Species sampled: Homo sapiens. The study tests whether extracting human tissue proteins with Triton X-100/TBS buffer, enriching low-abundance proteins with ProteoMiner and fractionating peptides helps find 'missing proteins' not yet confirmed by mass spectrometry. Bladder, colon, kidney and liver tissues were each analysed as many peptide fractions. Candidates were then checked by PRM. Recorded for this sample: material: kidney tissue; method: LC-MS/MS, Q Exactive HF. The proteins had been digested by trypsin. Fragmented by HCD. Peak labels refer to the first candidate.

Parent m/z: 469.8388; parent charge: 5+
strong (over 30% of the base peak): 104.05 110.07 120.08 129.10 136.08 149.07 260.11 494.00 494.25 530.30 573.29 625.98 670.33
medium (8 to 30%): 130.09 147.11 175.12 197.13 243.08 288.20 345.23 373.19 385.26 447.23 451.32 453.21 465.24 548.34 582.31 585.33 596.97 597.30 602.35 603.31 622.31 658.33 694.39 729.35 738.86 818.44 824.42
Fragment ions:
- y1 +R, 175.12
- y3 +LG, 345.23
- y5 +EE, 603.31
- y7 +SK, 818.44
- y12^2, 670.33
- y12^3, 447.23
- y13^2 +H, 738.86
- y16^3 +AGL, 573.29
- y17^3 +A, 596.97
- y18^3 +S, 625.98
- y19^3 +P, 658.33
- b2 +MQ, 260.11
- b3 +L, 373.19
- y8-H2O^2, 465.24
- b2-NH3, 243.08
- immonium M, 104.05
- immonium H, 110.07
- y17^3 isotope, 597.30
Match: MQLPSAAGLHPTGHQ(+0.98)SKEELGR [0.99]
Elemental formula: C99H161N31O33S | Precursor error: -0.7 ppm | Bond coverage: 11 of 21 | Protein: Ribosome biogenesis regulatory protein homolog (RRS1, Q15050) | Neutral mass: 2344.158 Da | Order not fixed by the main ion series: M1-Q2, A7-L9, P11-Q15, S16-K17, L20-G21